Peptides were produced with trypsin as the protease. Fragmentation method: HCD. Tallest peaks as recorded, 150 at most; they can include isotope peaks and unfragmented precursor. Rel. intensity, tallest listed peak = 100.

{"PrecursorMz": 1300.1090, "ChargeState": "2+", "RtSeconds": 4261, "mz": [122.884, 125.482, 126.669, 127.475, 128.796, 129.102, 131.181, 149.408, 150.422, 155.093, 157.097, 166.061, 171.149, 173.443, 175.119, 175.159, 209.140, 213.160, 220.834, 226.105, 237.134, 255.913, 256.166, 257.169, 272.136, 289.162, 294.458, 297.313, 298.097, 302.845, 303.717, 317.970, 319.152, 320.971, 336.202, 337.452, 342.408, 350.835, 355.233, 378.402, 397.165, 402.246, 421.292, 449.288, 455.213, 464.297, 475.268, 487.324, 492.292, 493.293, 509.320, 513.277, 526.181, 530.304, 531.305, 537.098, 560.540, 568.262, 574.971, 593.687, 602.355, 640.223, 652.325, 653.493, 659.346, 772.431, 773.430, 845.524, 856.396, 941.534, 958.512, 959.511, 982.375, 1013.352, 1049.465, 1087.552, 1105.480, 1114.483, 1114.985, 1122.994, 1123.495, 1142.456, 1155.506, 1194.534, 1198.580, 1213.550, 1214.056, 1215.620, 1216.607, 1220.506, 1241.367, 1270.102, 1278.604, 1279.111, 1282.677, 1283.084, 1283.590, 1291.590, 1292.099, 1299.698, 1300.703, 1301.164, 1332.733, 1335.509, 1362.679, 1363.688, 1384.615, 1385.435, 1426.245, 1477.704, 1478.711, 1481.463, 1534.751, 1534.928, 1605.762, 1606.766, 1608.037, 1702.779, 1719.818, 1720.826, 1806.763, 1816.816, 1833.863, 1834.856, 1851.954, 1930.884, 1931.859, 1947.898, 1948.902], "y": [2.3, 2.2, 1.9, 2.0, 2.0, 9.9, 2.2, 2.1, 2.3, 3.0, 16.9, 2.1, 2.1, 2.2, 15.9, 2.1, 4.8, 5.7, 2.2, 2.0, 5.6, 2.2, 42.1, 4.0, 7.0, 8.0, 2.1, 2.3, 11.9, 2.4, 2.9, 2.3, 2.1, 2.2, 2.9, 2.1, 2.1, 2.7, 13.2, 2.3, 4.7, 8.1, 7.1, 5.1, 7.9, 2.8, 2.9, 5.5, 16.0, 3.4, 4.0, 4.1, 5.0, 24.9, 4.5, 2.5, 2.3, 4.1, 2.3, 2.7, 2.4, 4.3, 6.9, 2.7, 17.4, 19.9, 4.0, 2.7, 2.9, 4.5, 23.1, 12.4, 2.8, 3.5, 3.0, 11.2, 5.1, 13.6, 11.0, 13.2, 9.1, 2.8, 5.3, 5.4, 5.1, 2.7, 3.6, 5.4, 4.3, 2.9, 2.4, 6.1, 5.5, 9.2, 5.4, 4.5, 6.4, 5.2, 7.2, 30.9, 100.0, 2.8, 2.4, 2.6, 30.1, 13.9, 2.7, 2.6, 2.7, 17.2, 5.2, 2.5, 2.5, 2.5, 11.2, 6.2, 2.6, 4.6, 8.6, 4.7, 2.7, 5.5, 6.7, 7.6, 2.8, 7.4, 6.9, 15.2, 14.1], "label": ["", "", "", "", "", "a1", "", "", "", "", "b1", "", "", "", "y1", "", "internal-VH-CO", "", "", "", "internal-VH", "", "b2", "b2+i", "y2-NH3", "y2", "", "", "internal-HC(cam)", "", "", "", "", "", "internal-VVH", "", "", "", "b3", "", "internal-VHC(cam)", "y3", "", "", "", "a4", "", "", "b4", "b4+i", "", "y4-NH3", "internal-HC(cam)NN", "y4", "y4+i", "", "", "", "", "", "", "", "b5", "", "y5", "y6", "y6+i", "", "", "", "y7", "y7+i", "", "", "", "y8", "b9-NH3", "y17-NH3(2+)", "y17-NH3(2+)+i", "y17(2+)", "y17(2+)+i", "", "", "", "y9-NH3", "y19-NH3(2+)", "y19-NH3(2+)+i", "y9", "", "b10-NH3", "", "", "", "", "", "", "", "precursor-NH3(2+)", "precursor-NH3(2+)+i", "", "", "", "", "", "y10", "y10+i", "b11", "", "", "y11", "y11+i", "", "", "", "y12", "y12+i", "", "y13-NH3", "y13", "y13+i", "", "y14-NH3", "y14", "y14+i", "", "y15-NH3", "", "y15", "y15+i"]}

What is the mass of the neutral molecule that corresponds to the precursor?
Taking the proton mass 1.00728 off the m/z and then multiplying by 2 gives 2598.203 Da.

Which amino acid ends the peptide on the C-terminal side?
Arginine (R).

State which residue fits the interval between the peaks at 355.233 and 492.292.
Observed 137.059, residue mass 137.059, matched to histidine (H).

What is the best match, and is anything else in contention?
(carb)-IVVHC(cam)NNNQDFQEWLEQLNR
Certainty: 0.99
Competing matches: none